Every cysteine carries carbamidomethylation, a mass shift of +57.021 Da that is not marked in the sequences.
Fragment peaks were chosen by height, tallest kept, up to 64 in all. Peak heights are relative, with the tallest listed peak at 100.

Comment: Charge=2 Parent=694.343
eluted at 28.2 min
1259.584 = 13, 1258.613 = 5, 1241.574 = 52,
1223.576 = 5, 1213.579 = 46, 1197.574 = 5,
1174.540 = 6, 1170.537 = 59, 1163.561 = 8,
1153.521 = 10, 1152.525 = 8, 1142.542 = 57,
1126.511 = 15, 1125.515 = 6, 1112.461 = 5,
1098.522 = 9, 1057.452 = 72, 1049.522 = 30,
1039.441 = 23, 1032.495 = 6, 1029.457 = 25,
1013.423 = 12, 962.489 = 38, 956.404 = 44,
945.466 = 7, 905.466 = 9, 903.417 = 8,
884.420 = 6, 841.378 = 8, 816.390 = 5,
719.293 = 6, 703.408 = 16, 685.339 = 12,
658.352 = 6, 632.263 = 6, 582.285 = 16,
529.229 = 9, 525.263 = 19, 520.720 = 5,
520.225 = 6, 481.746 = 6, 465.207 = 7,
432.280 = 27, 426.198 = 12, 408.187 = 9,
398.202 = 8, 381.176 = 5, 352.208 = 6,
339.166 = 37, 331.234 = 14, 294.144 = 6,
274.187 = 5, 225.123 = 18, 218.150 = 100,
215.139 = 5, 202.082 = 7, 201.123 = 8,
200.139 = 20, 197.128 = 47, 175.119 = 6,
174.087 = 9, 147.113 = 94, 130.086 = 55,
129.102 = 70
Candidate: (-17.03)-QINSGSDRDTLAK
Confidence: firm
Next best: none close
Elemental formula: C56H94N18O23
Monoisotopic mass: 1386.6739 Da
Explained intensity: 89%
Protein's organism: Homo sapiens
Peak assignments:
129.102 y1-H2O
130.086 y1-NH3
147.113 y1
174.087 int NS-CO
197.128 a2
200.139 y2-H2O
201.123 y2-NH3
202.082 int NS
215.139 int TL
218.150 y2
225.123 b2
331.234 y3
339.166 b3
352.208 y6^2
398.202 a4
408.187 b4-H2O
426.198 b4
432.280 y4
465.207 b5-H2O
481.746 y9^2
520.225 b10-H2O^2
520.720 b10-NH3^2
525.263 y10^2
529.229 b10^2
582.285 y11^2
685.339 precursor-H2O^2
703.408 y6
841.378 b8
905.466 y8
945.466 y9-NH3
956.404 b9
962.489 y9
1029.457 a10
1032.495 y10-NH3
1039.441 b10-H2O
1049.522 y10
1057.452 b10
1142.542 a11
1152.525 b11-H2O
1153.521 b11-H2O 13C
1163.561 y11
1170.537 b11
1213.579 a12
1241.574 b12

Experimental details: Organism: Homo sapiens. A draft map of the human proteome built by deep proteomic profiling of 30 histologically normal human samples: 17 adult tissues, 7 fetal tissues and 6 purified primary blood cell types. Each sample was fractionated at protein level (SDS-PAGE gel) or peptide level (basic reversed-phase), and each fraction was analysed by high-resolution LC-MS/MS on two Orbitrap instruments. Sample conditions: clinical group: histologically normal; time: fetal; material: gut; extract: basic reversed-phase peptide fractionation; method: basic reversed-phase fractionation, LTQ Orbitrap Elite; fraction: 09. Ion dissociation was performed by HCD.